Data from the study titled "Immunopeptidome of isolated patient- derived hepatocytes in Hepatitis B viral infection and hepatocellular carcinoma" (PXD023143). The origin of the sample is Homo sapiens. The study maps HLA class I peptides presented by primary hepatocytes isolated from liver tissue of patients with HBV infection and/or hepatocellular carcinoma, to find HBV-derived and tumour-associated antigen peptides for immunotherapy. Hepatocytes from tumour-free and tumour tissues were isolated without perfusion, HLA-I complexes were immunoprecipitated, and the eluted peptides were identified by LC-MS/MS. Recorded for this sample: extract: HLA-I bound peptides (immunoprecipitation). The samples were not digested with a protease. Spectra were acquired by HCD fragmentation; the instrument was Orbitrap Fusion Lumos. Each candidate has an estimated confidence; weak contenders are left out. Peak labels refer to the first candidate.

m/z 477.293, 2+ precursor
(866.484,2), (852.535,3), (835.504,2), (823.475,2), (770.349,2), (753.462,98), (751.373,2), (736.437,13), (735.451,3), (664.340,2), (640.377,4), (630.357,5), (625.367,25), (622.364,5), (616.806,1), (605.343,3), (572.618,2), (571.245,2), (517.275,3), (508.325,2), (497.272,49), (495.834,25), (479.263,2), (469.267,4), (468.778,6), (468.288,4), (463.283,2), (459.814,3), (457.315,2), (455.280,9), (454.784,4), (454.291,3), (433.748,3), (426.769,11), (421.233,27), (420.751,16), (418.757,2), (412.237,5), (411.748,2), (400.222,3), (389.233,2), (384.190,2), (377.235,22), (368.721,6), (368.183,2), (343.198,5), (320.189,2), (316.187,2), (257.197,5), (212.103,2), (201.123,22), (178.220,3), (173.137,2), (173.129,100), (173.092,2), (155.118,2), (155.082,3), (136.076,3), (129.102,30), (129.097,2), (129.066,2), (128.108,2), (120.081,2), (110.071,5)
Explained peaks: [(343.20, "y3 +PNL"), (400.22, "y4 +G"), (497.27, "y5 +P"), (625.37, "y6 +K"), (753.46, "y7 +K"), (377.24, "y7 2+"), (852.54, "y8 +V"), (426.77, "y8 2+"), (201.12, "b2 +TV"), (457.32, "b4 +KK"), (411.75, "b8 2+"), (736.44, "y7-NH3"), (368.72, "y7-NH3 2+"), (835.50, "y8-NH3"), (173.13, "a2"), (468.29, "parent-H2O 2+"), (468.78, "parent-NH3 2+"), (155.08, "internal PG"), (212.10, "internal PN"), (257.20, "internal KK")]
Leading candidate: TVKKPGPNL
Confidence: secure
Monoisotopic mass: 952.5706 Da
Share of listed intensity explained: 65%
Bonds covered: 7 of 8
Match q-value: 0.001
Species: Homo sapiens